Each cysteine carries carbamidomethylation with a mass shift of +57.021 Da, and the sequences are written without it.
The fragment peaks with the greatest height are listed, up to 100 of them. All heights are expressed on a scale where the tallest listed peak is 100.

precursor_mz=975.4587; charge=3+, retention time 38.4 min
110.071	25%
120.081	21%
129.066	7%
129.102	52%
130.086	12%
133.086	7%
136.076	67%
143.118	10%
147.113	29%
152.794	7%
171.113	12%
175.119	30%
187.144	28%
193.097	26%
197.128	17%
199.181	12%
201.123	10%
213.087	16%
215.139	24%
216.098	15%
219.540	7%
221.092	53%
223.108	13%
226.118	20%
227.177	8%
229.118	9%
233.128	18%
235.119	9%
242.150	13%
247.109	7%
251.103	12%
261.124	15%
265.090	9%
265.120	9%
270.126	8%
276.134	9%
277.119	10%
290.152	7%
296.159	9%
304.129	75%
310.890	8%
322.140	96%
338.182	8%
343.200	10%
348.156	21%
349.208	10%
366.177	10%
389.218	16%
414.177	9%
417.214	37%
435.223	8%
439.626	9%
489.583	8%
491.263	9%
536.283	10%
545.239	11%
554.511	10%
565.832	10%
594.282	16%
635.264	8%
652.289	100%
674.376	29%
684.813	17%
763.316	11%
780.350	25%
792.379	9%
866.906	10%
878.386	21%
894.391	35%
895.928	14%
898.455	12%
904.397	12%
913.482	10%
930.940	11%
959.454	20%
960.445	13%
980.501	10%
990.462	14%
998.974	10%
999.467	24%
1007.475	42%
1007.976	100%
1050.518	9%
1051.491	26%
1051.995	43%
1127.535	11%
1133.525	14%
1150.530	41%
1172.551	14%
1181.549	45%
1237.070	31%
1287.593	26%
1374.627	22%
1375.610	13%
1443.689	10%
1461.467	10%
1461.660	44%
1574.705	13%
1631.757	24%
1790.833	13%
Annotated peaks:
175.119 → y1+
338.182 → y2+
652.289 → y5+
780.350 → y6+
894.391 → y7+
1150.530 → y9+
1287.593 → y10+
1374.627 → y11+
1461.660 → y12+
1631.757 → y14+
866.906 → y15++
930.940 → y17++
1007.976 → y19++
1051.491 → y20++
1181.549 → y22++
221.092 → b2+
322.140 → b3+
435.223 → b4+
1007.475 → b9+
959.454 → b19++
635.264 → y5-NH3+
763.316 → y6-NH3+
998.974 → y19-H2O++
999.467 → y19-NH3++
1172.551 → y22-H2O++
1237.070 → y23-NH3++
304.129 → b3-H2O+
417.214 → b4-H2O+
990.462 → b9-NH3+
193.097 → a2+
129.066 → int GA
143.118 → int GL-CO
171.113 → int GL
187.144 → int TI-CO
197.128 → int TI-H2O
201.123 → int LS
215.139 → int TI
216.098 → int GTG
223.108 → int YS-CO
226.118 → int QP
233.128 → int PY-CO
242.150 → int IQ
247.109 → int YT-H2O
251.103 → int YS
261.124 → int PY
265.120 → int YT
343.200 → int TIQ
348.156 → int PYS
110.071 → immonium H
136.076 → immonium Y
1051.995 → y20++ isotope
Assignment: GYTIQPYSPGAGTGLSSHE(me)LNQPGCYR, probability 90%
Mods: methylation on E19 | Calculated monoisotopic mass: 2923.3559 Da | Precursor error: -0.6 ppm | Share of listed intensity explained: 70% | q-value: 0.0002 | Taxon: Prevotella intermedia | Order not shown by the fragments: G1-Y2, P6-Y7, A11-G12, G14-L15, P23-C25

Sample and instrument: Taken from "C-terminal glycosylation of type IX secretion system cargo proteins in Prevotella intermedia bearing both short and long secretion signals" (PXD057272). The origin of the sample is Prevotella intermedia ATCC 25611 = DSM 20706. The sample: strain: ATCC 25611; medium: brain-heart infusion and tryptic soy broth with hemin, vitamin K and cysteine; time: 24 h growth. Proteins were cut into peptides with trypsin. Acquired on Orbitrap Fusion Lumos.